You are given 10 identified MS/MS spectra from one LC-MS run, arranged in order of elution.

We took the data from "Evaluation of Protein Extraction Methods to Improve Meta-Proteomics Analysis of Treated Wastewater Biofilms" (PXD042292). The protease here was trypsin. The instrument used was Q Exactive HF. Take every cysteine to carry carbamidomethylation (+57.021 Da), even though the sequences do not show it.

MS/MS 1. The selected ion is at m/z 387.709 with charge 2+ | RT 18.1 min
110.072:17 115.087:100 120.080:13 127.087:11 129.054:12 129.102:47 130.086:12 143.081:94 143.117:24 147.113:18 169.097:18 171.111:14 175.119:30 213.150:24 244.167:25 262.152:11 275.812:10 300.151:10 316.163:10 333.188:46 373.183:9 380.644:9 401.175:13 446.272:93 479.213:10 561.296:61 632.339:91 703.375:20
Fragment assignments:
* 175.119 = y1
* 262.152 = y2
* 333.188 = y3
* 446.272 = y4
* 561.296 = y5
* 632.339 = y6
* 703.375 = y7
* 143.081 = b2
* 316.163 = y3-NH3
* 115.087 = a2
Rank 1: AAADIASR (confident)
Formula: C31H55N11O12
Cleavages seen: 7 of 7

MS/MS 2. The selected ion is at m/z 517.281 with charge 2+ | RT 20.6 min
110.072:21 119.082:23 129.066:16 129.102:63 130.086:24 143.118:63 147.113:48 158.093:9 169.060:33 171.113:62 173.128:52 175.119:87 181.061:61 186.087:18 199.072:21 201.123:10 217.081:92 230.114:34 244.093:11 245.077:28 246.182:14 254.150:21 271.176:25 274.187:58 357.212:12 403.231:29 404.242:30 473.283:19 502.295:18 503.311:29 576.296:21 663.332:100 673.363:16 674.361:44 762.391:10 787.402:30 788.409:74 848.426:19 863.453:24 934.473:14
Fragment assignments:
* 147.113 = y1
* 246.182 = y2
* 576.296 = y5
* 663.332 = y6
* 762.391 = y7
* 863.453 = y8
* 934.473 = y9
* 171.113 = b2
* 129.102 = y1-H2O
* 130.086 = y1-NH3
* 357.212 = y3-NH3
* 254.150 = b3-H2O
* 143.118 = a2
Rank 1: VATVSSDQVK (confident)
Formula: C43H76N12O17
Cleavages seen: 7 of 9
Likely also present: DENGNVEVR [z=2] - y1 175.119, b2 245.077, y2 274.187, y3 403.231, y4 502.295, y6 673.363, y7 787.402

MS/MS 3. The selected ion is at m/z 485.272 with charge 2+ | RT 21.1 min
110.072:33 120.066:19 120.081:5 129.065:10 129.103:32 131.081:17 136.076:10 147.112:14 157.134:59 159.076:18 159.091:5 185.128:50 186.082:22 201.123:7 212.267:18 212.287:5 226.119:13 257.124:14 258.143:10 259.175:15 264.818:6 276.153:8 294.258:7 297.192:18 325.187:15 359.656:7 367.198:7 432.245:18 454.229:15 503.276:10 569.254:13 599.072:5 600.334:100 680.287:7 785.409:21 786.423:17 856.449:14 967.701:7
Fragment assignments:
* 147.112 = y1
* 276.153 = y2
* 432.245 = y4
* 503.276 = y5
* 600.334 = y6
* 785.409 = y8
* 856.449 = y9
* 185.128 = b2
* 129.103 = y1-H2O
* 258.143 = y2-H2O
* 157.134 = a2
* 129.065 = internal AG
* 226.119 = internal QP
* 257.124 = internal AGQ
* 325.187 = internal PAGV
* 454.229 = internal PAGVE
Rank 1: LAGQPAGVEK (confident)
Formula: C42H72N12O14
Cleavages seen: 7 of 9

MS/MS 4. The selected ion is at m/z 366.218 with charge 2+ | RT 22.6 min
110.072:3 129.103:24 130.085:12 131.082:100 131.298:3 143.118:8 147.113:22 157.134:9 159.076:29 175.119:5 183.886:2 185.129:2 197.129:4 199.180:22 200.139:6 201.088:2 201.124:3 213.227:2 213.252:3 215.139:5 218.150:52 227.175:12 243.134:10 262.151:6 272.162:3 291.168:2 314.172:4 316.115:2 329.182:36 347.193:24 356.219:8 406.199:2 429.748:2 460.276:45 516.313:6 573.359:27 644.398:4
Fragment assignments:
* 147.113 = y1
* 218.150 = y2
* 347.193 = y3
* 460.276 = y4
* 573.359 = y5
* 644.398 = y6
* 159.076 = b2
* 272.162 = b3
* 129.103 = y1-H2O
* 130.085 = y1-NH3
* 200.139 = y2-H2O
* 201.124 = y2-NH3
* 329.182 = y3-H2O
* 131.082 = a2
* 157.134 = internal AI-CO
* 185.129 = internal AI
* 199.180 = internal II-CO
* 201.088 = internal EA
* 215.139 = internal IE-CO
* 227.175 = internal II
* 243.134 = internal IE
* 314.172 = internal IEA
* 356.219 = internal IIE
Rank 1: SAIIEAK (confident)
Formula: C32H58N8O11
Cleavages seen: 6 of 6

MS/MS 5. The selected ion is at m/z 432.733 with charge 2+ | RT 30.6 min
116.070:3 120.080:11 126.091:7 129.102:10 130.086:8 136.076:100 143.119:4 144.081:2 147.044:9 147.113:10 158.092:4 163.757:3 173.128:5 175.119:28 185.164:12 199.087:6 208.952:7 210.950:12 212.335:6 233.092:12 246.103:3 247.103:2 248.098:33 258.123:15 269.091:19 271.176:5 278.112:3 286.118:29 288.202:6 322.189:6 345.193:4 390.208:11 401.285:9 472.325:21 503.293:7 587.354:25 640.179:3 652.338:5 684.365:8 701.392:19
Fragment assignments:
* 175.119 = y1
* 288.202 = y2
* 401.285 = y3
* 472.325 = y4
* 587.354 = y5
* 701.392 = y6
* 278.112 = b2
* 158.092 = y1-NH3
* 271.176 = y2-NH3
* 684.365 = y6-NH3
* 136.076 = immonium Y
Rank 1: YNDAIIR (confident)
Formula: C38H61N11O12
Cleavages seen: 6 of 6

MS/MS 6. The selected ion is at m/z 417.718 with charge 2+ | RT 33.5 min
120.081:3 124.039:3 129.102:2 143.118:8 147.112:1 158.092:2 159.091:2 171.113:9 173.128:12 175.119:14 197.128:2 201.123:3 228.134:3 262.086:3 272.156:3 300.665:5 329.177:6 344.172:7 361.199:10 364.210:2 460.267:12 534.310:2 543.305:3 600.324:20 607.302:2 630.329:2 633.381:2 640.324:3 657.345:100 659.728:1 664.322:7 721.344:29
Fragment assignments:
* 175.119 = y1
* 361.199 = y2
* 460.267 = y3
* 607.302 = y4
* 664.322 = y5
* 721.344 = y6
* 171.113 = b2
* 228.134 = b3
* 158.092 = y1-NH3
* 344.172 = y2-NH3
* 543.305 = y4-CH4SO
* 600.324 = y5-CH4SO
* 657.345 = y6-CH4SO
* 143.118 = a2
* 262.086 = internal GGM(ox)
* 159.091 = immonium W
Rank 1: LGGM(ox)VWR (confident)
Formula: C37H59N11O9S
Cleavages seen: 6 of 6

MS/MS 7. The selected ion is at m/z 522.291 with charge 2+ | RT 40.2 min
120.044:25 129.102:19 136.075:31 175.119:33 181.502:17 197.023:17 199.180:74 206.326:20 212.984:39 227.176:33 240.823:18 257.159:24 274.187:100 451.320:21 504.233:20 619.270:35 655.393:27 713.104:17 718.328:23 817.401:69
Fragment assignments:
* 175.119 = y1
* 274.187 = y2
* 504.233 = y4
* 619.270 = y5
* 718.328 = y6
* 817.401 = y7
* 227.176 = b2
* 257.159 = y2-NH3
* 199.180 = a2
Rank 1: ILVVDDDVR (confident)
Formula: C45H78N12O16
Cleavages seen: 6 of 8

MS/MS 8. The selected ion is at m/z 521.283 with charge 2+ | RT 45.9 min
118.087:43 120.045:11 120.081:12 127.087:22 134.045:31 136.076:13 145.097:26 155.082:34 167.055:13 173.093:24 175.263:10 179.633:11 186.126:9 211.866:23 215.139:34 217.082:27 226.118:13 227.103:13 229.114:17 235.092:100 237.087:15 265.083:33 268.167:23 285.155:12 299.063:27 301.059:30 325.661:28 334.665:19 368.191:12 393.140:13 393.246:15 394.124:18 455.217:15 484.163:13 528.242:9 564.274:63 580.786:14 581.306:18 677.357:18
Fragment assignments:
* 134.045 = y1
* 235.092 = y2
* 155.082 = b2
* 226.118 = b3
* 368.191 = b5
* 581.306 = b7
* 217.082 = y2-H2O
* 564.274 = b7-NH3
* 677.357 = b8-NH3
* 127.087 = a2
* 285.155 = internal ANV
Rank 1: GPAAANVIITD (confident)
Formula: C45H76N12O16
Cleavages seen: 6 of 10

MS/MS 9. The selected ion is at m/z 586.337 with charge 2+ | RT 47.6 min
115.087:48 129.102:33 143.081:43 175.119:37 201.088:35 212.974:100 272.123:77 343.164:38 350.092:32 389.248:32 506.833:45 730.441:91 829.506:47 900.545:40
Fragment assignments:
* 175.119 = y1
* 389.248 = y3
* 730.441 = y6
* 829.506 = y7
* 900.545 = y8
* 143.081 = b2
* 272.123 = b3
* 343.164 = b4
* 115.087 = a2
* 201.088 = internal AE
Rank 1: AAEAVIIDTIR (confident)
Formula: C51H90N14O17
Cleavages seen: 6 of 10

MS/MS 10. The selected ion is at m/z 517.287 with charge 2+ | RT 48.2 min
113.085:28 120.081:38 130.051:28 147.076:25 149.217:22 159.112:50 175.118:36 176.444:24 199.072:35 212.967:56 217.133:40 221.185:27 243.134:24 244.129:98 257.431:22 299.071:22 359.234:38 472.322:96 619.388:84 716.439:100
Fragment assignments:
* 175.118 = y1
* 359.234 = y3
* 472.322 = y4
* 619.388 = y5
* 716.439 = y6
* 199.072 = b2-H2O
* 120.081 = immonium F
Rank 1: ESTPFLLAR (confident)
Formula: C47H76N12O14
Cleavages seen: 5 of 8